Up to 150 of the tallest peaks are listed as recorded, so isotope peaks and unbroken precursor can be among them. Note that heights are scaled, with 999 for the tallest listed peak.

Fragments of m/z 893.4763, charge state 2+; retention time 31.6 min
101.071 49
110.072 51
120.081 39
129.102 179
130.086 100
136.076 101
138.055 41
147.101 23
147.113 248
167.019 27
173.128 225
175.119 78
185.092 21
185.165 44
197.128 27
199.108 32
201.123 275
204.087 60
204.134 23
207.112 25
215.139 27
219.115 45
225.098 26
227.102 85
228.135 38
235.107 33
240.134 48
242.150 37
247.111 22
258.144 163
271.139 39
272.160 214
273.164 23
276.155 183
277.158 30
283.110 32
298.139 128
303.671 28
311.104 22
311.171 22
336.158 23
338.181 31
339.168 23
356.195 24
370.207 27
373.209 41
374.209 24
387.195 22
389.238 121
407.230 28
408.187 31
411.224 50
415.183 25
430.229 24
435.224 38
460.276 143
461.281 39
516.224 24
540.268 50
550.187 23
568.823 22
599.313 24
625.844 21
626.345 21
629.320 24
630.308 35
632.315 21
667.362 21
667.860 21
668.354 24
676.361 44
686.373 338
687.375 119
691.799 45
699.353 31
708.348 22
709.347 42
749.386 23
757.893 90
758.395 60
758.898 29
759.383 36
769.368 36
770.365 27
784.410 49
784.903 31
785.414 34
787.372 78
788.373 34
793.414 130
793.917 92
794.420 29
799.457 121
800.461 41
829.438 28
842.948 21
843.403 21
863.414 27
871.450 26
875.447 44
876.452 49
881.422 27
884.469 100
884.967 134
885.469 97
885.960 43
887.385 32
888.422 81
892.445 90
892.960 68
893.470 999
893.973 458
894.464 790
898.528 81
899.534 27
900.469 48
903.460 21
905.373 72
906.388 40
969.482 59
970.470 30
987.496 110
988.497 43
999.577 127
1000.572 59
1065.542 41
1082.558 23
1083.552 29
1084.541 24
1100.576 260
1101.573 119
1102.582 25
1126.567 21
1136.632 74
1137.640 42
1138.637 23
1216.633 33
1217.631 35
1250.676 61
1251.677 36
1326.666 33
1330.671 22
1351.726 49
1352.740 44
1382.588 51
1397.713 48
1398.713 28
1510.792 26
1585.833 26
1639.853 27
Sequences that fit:
1. TVAYTNHTVLPEALEK | firm, 99%
Modified residues: none
Precursor mass error: +4.0 ppm
Share of listed intensity explained: 72%
Backbone bonds with an ion: 15 of 15
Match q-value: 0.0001
Precursor neutral mass: 1784.938 Da
Residues whose order the peaks leave open: none
Peak assignments:
  110.072 imm(H)
  129.102 y1-H2O
  130.086 y1-NH3
  136.076 imm(Y)
  147.113 y1
  173.128 a2
  199.108 int(PE-CO)
  201.123 b2
  207.112 int(AY-CO)
  227.102 int(PE)
  235.107 int(AY)
  258.144 y2-H2O
  272.160 b3
  273.164 b3 isotope
  276.155 y2
  277.158 y2 isotope
  298.139 int(PEA)
  336.158 int(AYT)
  338.181 int(HTV)
  389.238 y3
  407.230 a4
  411.224 int(LPEA)
  435.224 b4
  460.276 y4
  461.281 y4 isotope
  516.224 int(YTNH)
  540.268 int(PEALE)
  568.823 y10(2+)
  599.313 b11(2+)
  625.844 y11(2+)
  626.345 y11(2+) isotope
  667.362 y12-H2O(2+)
  667.860 y12-NH3(2+)
  668.354 y6-H2O
  676.361 y12(2+)
  686.373 y6
  687.375 y6 isotope
  699.353 b13(2+)
  749.386 y13-NH3(2+)
  757.893 y13(2+)
  758.395 y13(2+) isotope
  758.898 y13(2+) 2nd isotope
  759.383 a7
  769.368 b7-H2O
  770.365 b7-H2O isotope
  784.410 y14-H2O(2+)
  787.372 b7
  788.373 b7 isotope
  793.414 y14(2+)
  793.917 y14(2+) isotope
  794.420 y14(2+) 2nd isotope
  799.457 y7
  800.461 y7 isotope
  842.948 y15(2+)
  884.469 prec-H2O(2+)
  884.967 prec-NH3(2+)
  885.469 prec-NH3(2+) isotope
  888.422 b8
  893.470 prec(2+)
  893.973 prec(2+) isotope
  898.528 y8
  899.534 y8 isotope
  969.482 b9-H2O
  970.470 b9-NH3
  987.496 b9
  988.497 b9 isotope
  999.577 y9
  1000.572 y9 isotope
  1082.558 b10-H2O
  1083.552 b10-NH3
  1100.576 b10
  1101.573 b10 isotope
  1102.582 b10 2nd isotope
  1136.632 y10
  1137.640 y10 isotope
  1138.637 y10 2nd isotope
  1250.676 y11
  1251.677 y11 isotope
  1326.666 b12
  1351.726 y12
  1352.740 y12 isotope
  1397.713 b13
  1398.713 b13 isotope
  1510.792 b14
  1585.833 y14
  1639.853 b15

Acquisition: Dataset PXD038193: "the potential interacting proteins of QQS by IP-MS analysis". Source organism: Arabidopsis thaliana. Conditions of this sample: material: anthers; time: flower stage 12-15; genotype: wild type; extract: anti-FLAG immunoprecipitation. Protease used: trypsin. MS/MS on LTQ, fragmentation by HCD.